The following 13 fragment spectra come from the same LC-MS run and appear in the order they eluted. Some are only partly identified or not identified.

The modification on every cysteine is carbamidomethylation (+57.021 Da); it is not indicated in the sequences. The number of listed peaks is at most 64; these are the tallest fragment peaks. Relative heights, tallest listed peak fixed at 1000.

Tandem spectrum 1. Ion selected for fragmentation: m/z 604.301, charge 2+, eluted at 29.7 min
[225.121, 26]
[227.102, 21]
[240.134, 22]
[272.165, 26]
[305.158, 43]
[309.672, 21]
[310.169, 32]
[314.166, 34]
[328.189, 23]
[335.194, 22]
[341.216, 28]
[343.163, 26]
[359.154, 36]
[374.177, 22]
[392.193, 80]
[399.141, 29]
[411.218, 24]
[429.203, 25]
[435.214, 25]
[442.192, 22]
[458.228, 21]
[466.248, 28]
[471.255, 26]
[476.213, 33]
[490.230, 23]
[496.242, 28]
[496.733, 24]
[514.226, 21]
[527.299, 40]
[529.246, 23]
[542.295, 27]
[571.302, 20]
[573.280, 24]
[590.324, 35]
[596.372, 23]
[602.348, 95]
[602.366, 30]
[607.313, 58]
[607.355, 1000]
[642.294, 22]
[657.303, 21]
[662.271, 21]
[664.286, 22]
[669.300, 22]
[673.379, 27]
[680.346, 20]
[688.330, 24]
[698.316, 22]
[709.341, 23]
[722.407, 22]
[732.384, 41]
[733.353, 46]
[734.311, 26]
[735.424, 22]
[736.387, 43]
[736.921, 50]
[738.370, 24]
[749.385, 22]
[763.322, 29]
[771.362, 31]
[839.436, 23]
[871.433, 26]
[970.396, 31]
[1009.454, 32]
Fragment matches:
* 490.230 = y(4)
* 662.271 = y(6)
* 763.322 = y(7)
* 1009.454 = y(9)
Peptide: VVFVTGDGEER
P(correct): 60%
Precursor neutral mass: 1206.587 Da

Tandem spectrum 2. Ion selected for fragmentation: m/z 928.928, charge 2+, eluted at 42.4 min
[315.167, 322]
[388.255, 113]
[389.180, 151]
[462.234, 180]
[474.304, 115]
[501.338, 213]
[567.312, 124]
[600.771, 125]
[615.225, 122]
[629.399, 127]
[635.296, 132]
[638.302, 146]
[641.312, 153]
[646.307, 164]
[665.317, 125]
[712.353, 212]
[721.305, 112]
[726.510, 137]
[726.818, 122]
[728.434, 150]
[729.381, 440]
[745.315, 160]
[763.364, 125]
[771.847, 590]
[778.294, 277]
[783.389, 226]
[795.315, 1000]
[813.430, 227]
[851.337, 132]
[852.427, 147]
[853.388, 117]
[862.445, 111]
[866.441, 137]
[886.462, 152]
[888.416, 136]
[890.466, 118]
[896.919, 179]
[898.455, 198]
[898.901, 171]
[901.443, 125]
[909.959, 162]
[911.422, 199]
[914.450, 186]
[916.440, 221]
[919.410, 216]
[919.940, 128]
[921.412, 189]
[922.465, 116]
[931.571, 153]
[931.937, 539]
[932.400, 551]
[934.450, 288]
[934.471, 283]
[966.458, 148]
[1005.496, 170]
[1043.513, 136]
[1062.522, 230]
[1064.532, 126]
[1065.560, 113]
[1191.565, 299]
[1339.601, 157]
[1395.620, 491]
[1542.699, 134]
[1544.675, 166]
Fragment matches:
* 388.255 = y(3)
* 501.338 = y(4)
* 629.399 = y(5)
* 1005.496 = y(8)
* 1062.522 = y(9)
* 1191.565 = y(10)
* 1395.620 = y(12)
* 1542.699 = y(13)
* 771.847 = y(13)++
* 315.167 = b(3)
* 462.234 = b(4)
Peptide: SNIFGM(ox)EGNM(ox)DQLLQK
P(correct): 99%
Precursor neutral mass: 1855.841 Da

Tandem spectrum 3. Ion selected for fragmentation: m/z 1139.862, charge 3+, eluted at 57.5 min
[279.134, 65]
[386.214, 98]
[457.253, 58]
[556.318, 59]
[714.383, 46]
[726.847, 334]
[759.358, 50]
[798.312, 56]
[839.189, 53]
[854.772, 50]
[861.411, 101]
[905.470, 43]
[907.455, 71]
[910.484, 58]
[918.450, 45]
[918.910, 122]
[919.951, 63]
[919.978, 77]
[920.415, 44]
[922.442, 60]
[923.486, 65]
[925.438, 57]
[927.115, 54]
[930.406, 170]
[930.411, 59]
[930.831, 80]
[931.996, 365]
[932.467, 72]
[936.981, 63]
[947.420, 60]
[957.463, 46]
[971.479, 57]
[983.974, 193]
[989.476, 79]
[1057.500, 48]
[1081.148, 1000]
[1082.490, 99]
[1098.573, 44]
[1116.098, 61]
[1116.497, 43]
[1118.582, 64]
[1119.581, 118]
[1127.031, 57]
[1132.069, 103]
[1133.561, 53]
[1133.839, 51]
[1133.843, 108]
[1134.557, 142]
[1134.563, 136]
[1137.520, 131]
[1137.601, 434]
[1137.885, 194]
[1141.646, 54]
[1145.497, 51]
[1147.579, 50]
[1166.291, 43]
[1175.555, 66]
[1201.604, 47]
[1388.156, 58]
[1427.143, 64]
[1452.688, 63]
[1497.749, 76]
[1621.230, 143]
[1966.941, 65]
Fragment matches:
* 386.214 = y(3)
* 457.253 = y(4)
* 556.318 = y(5)
* 714.383 = y(7)
* 861.411 = y(8)
* 932.467 = y(9)
* 989.476 = y(10)
* 1175.555 = y(12)
* 971.479 = y(10)-H2O
* 1133.843 = precursor-H2O+++
Peptide: VVEM(ox)QEILDQQLAEEAAEAEGEGAM(ox)ASVANPR
P(correct): 90%
Precursor neutral mass: 3416.564 Da

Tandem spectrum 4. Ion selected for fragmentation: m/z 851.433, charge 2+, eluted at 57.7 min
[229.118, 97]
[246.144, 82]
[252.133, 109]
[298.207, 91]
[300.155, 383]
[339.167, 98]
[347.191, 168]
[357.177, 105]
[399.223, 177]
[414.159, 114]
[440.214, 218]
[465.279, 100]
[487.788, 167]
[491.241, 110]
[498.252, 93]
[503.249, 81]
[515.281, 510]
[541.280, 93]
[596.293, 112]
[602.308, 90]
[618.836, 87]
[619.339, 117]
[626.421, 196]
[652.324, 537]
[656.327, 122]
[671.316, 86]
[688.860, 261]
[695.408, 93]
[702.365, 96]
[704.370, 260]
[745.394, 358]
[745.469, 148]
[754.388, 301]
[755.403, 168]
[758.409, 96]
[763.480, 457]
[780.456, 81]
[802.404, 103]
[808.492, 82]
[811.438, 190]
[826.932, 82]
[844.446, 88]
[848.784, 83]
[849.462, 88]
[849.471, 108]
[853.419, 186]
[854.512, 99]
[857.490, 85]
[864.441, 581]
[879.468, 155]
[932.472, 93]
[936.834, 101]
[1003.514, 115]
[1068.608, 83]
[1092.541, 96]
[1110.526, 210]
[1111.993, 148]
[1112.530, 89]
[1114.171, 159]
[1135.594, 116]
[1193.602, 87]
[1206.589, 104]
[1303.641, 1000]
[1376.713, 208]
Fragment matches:
* 491.241 = y(4)
* 864.441 = y(7)
* 1092.541 = y(9)
* 1206.589 = y(10)
* 1303.641 = y(11)
* 652.324 = y(11)++
* 300.155 = b(3)
* 399.223 = b(4)
* 440.214 = internal EVPN
Peptide: GLEVPNLDPIYANMR
P(correct): 90%
Precursor neutral mass: 1700.851 Da

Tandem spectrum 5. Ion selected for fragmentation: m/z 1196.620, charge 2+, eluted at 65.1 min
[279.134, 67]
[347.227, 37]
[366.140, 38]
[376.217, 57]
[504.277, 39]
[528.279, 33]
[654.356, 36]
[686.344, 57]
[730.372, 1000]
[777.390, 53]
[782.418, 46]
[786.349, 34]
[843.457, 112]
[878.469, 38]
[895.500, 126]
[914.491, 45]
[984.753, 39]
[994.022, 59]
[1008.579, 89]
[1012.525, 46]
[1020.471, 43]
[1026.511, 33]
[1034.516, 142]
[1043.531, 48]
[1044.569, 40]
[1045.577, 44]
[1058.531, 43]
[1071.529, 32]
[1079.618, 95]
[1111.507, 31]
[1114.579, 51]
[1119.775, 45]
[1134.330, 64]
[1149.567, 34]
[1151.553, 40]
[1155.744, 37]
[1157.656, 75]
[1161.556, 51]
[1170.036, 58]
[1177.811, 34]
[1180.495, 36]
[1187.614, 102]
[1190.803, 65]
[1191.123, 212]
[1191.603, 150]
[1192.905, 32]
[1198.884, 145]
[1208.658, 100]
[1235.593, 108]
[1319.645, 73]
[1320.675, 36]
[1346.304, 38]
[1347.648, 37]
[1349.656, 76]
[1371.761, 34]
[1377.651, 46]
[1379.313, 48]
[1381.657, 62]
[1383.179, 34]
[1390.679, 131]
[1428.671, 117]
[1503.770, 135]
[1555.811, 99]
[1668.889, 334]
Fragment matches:
* 347.227 = y(3)
* 1034.516 = y(9)
* 1235.593 = y(11)
* 1044.569 = b(10)
* 1157.656 = b(11)
* 1187.614 = precursor-H2O++
* 1045.577 = b(10) M+1
Peptide: NAISVIEFGIISNPNM(ox)DTIISK
P(correct): 60%
Precursor neutral mass: 2391.225 Da

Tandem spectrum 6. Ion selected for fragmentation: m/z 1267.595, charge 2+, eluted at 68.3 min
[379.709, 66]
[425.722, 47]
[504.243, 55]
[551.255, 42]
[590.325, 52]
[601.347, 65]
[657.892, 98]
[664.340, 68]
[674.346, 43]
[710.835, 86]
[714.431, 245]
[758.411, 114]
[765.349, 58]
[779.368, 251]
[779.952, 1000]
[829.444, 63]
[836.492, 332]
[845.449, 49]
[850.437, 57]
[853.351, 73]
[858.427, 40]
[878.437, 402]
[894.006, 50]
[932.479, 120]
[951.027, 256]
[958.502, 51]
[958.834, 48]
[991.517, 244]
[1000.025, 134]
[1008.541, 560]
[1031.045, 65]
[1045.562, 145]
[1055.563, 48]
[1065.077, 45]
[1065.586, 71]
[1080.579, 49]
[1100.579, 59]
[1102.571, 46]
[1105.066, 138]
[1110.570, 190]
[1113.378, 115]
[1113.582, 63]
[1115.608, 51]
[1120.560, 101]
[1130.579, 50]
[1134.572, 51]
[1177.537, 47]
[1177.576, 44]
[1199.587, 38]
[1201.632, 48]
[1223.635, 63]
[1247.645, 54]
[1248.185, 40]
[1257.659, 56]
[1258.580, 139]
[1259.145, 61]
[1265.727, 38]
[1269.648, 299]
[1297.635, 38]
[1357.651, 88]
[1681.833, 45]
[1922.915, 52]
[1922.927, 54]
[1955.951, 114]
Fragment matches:
* 504.243 = y(4)
* 674.346 = y(6)
* 1199.587 = y(11)
* 1357.651 = y(13)
* 1681.833 = y(16)
* 853.351 = b(6)
* 1177.537 = b(9)
* 1258.580 = precursor-H2O++
Peptide: QFWEFDPNLGTPEDLAAVEEAR
P(correct): 60%
Precursor neutral mass: 2533.175 Da

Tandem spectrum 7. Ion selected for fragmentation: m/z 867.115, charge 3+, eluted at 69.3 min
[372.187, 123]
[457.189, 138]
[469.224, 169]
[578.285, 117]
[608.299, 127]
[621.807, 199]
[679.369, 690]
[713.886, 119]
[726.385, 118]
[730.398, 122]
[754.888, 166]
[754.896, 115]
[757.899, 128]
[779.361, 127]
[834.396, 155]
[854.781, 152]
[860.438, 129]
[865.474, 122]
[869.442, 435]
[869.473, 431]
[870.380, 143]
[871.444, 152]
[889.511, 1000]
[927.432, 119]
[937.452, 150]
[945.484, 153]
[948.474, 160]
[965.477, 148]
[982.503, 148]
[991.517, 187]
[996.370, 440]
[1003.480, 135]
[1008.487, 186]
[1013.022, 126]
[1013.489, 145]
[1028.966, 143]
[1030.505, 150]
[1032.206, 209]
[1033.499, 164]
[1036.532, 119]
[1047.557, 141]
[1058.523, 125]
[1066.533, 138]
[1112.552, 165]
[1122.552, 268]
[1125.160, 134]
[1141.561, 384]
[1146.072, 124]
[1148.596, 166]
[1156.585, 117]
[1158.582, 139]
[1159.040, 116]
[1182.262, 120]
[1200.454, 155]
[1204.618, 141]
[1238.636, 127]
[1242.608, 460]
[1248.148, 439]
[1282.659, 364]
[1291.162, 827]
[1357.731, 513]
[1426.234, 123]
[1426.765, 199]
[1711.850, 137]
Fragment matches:
* 889.511 = y(8)
* 1357.731 = y(12)
* 679.369 = y(12)++
* 927.432 = b(7)
* 1141.561 = b(9)
* 1242.608 = b(10)
* 621.807 = b(10)++
* 469.224 = b(4)-NH3
* 1033.499 = b(17)-NH3++
* 457.189 = internal TPEE
Peptide: KIEDFMYTITPEEIPFQLGLSK
P(correct): 60%
Precursor neutral mass: 2598.323 Da

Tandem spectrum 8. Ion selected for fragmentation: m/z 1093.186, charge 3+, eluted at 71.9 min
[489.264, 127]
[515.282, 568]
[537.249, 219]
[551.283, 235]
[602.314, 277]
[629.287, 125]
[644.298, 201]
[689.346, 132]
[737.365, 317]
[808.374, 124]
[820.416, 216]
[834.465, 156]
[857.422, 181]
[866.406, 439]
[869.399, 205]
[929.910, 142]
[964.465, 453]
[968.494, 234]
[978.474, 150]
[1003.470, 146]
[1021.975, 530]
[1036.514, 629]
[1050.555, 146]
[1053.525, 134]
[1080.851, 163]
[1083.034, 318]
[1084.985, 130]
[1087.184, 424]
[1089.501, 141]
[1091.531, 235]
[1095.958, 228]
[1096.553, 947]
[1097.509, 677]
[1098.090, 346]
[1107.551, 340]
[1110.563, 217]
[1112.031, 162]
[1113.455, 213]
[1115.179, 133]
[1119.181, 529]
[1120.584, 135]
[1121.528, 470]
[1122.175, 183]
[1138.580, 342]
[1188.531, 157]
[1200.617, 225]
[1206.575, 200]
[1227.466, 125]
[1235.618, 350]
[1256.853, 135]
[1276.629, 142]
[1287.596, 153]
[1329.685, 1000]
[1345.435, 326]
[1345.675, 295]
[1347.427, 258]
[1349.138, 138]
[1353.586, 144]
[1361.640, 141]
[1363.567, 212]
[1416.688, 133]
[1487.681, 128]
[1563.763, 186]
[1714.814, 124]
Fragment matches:
* 537.249 = y(5)
* 737.365 = y(7)
* 866.406 = y(8)
* 1036.514 = y(10)
* 1107.551 = y(11)
* 1235.618 = y(12)
* 1563.763 = y(15)
* 869.399 = b(8)
* 1188.531 = b(11)
* 1287.596 = b(12)
* 1487.681 = b(14)
* 1714.814 = b(16)
* 1416.688 = y(14)-H2O
* 1087.184 = precursor-H2O+++
Peptide: QQANDAQLSTMVAEQVEQAQAGLESLSSSEK
P(correct): 90%
Precursor neutral mass: 3276.536 Da

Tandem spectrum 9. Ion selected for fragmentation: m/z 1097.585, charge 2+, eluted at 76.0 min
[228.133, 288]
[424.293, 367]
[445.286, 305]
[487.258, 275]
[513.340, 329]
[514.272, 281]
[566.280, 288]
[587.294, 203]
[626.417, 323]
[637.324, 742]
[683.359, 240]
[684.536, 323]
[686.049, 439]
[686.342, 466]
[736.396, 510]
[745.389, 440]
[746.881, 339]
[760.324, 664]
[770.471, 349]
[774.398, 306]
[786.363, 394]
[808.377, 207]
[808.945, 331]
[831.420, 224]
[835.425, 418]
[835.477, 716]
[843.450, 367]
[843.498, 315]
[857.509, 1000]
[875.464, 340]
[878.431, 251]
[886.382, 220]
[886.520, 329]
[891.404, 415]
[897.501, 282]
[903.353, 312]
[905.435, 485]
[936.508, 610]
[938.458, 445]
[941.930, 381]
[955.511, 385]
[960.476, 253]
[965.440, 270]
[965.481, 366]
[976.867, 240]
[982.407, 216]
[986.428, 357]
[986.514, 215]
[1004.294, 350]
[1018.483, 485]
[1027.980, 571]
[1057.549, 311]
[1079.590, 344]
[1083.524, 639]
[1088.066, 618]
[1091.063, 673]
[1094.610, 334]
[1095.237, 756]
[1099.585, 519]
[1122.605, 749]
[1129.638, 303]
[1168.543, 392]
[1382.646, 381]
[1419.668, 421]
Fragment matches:
* 637.324 = y(5)
* 736.396 = y(6)
* 835.477 = y(7)
* 936.508 = y(8)
* 1122.605 = y(10)
* 831.420 = b(9)
Peptide: GASISSSLQQISVTVVTDFVR
P(correct): 90%
Precursor neutral mass: 2193.155 Da

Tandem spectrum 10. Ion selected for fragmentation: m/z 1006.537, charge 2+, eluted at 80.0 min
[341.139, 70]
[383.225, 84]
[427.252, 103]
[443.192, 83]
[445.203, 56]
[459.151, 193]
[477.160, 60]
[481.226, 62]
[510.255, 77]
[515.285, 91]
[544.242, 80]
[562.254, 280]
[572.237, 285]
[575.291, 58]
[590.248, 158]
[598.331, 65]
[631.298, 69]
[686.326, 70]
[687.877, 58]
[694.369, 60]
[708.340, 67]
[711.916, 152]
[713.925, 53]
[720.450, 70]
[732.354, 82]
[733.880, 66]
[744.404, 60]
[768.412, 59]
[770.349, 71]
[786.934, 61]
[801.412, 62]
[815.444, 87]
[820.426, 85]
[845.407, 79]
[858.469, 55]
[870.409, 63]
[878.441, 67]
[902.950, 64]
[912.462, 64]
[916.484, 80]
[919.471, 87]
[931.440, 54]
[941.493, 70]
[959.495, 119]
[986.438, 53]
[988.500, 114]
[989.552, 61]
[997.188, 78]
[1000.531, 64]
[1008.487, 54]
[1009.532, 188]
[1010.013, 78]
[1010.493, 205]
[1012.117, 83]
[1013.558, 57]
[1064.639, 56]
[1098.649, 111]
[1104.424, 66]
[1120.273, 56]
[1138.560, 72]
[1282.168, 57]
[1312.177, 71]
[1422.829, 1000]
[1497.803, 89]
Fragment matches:
* 1098.649 = y(10)
* 1422.829 = y(13)
* 711.916 = y(13)++
* 477.160 = b(4)
* 590.248 = b(5)
* 459.151 = b(4)-H2O
* 572.237 = b(5)-H2O
* 562.254 = a(5)
* 427.252 = internal LLEA
Peptide: MEESIPQVVVLLEAAVER
P(correct): 60%
Precursor neutral mass: 2011.059 Da

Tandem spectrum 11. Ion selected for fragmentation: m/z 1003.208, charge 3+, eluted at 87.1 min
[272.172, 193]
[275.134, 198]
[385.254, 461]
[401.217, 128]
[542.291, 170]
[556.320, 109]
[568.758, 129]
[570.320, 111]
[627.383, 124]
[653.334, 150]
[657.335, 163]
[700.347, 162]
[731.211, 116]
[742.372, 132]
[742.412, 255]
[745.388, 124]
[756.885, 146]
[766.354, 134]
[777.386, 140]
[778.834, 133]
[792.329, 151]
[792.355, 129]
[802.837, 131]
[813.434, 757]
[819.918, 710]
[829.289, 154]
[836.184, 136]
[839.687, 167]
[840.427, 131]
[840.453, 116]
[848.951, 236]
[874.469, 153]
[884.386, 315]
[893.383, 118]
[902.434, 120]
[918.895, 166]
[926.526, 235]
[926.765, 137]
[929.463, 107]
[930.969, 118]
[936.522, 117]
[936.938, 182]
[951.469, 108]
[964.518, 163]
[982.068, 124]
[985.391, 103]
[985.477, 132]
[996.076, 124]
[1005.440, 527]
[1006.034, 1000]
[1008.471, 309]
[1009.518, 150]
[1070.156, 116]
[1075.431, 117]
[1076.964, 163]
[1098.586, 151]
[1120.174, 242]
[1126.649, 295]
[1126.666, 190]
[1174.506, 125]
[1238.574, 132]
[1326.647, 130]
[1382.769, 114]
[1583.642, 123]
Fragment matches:
* 272.172 = y(2)
* 385.254 = y(3)
* 627.383 = y(5)
* 742.412 = y(6)
* 813.434 = y(7)
* 926.526 = y(8)
* 1126.649 = y(10)
* 1382.769 = y(13)
* 902.434 = b(8)
Peptide: IVQMAETEANQLALLANASLLADELLPR
P(correct): 90%
Precursor neutral mass: 3006.602 Da

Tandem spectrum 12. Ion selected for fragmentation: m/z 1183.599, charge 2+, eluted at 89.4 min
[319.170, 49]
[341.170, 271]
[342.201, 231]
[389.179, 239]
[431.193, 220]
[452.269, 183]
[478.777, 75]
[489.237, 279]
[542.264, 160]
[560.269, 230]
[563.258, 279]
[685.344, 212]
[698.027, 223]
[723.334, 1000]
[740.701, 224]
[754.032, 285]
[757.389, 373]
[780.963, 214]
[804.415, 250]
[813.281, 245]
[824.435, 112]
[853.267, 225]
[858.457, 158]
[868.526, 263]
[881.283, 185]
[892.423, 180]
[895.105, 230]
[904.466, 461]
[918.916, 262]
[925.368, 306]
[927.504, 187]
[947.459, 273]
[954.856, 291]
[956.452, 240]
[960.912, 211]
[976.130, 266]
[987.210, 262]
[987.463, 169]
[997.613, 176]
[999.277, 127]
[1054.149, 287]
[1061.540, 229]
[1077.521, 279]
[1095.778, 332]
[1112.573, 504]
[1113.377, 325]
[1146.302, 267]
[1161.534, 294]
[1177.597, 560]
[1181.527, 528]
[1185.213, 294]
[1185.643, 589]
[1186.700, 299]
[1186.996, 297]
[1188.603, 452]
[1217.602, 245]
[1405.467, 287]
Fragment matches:
* 804.415 = y(7)
* 1061.540 = y(10)
* 560.269 = b(5)
* 723.334 = b(6)
* 1177.597 = b(10)
* 542.264 = b(5)-H2O
Peptide: EFSPVYPLMLQIGSSLTQENL
P(correct): 90%
Precursor neutral mass: 2365.183 Da

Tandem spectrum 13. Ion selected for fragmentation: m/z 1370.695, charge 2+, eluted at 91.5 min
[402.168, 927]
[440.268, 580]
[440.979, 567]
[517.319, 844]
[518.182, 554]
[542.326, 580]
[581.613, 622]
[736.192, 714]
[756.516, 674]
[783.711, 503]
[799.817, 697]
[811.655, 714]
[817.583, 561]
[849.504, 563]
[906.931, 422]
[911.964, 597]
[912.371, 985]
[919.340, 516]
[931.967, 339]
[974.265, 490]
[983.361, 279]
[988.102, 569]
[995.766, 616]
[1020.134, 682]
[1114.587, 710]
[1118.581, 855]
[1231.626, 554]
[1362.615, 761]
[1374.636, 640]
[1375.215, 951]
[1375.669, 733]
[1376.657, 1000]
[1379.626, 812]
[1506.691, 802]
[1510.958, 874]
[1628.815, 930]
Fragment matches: no ion series assigned
Peptide: none found
Precursor neutral mass: 2739.375 Da

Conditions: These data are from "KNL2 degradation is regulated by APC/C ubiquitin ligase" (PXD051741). In terms of species, the sample is from Arabidopsis thaliana. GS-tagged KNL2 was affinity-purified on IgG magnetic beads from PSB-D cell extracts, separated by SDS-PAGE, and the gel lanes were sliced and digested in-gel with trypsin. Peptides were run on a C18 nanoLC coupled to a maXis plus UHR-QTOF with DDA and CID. Conditions of this sample: extract: IgG bead affinity purification, in-gel tryptic digest. Digestion of the proteins employed trypsin. Acquired on maXis.